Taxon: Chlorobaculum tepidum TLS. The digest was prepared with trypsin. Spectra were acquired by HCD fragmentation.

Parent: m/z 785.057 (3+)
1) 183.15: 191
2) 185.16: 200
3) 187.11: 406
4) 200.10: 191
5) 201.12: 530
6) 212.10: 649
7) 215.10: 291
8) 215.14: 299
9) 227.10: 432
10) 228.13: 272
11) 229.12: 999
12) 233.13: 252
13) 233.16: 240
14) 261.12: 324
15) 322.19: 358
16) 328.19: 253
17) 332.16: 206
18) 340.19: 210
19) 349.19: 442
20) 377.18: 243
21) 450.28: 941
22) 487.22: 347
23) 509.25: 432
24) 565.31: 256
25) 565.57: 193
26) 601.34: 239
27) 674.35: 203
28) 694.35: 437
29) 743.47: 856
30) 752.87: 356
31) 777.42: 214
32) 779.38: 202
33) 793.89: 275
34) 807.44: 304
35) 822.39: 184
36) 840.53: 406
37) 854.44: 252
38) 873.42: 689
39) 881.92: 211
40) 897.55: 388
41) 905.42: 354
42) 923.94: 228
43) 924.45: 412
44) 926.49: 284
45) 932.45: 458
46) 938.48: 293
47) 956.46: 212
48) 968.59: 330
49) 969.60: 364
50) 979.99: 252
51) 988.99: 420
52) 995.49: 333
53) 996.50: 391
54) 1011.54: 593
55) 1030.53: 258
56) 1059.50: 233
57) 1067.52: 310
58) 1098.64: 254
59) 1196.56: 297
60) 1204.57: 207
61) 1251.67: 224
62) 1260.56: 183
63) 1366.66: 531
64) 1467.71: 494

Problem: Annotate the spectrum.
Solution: 212.10 b3-H2O; 349.19 a4; 377.18 b4; 450.28 y3; 565.31 y4; 674.35 b7-H2O; 694.35 y5; 779.38 precursor-NH3^3; 793.89 y13-H2O^2; 807.44 y6; 822.39 y14-H2O^2; 881.92 y15^2; 923.94 y16-NH3^2; 924.45 y16-NH3^2 isotope; 932.45 y16^2; 938.48 y7; 979.99 y17-H2O^2; 988.99 y17^2; 1067.52 y8; 1196.56 y9; 1366.66 y11; 1467.71 y12

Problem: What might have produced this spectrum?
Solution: {"ATGFLTTGHTGLEEMIEDFRK": "confident, 99%"}

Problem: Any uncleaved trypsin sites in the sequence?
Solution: Uncut after R20; total 1.

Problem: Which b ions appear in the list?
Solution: b4.

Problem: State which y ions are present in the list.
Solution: y3, y4, y5, y6, y7, y8, y9, y11, y12, y15, y16 and y17.